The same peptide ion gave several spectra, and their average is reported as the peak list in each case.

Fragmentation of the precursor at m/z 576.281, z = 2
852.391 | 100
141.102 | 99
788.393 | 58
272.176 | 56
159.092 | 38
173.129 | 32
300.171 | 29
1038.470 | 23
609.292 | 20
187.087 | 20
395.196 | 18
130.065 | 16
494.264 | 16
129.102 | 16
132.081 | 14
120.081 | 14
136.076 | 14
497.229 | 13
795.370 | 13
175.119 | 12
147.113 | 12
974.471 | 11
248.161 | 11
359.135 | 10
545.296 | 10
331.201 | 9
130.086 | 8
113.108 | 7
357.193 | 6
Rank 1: IWGWDVM[Oxidation]TK
ID confidence: 99%
Mods: oxidation on M7
Elemental formula: C54H78N12O14S
Calculated mass: 1150.5481 Da
Residues the ladder does not order: none
Ions assigned: 129.10 (y1-H2O+) | 130.09 (y1-NH3+) | 147.11 (y1+) | 159.09 (immonium W) | 248.16 (y2+) | 272.18 (a2+) | 300.17 (b2+) | 331.20 (y3-CH4SO+) | 357.19 (b3+) | 359.14 (int. GWD) | 395.20 (y3+) | 494.26 (y4+) | 545.30 (y5-CH4SO+) | 609.29 (y5+) | 788.39 (y7-CH4SO+) | 795.37 (y6+) | 852.39 (y7+) | 974.47 (y8-CH4SO+) | 1038.47 (y8+)

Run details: Species: Escherichia coli. For these spectra the fragmentation method was HCD.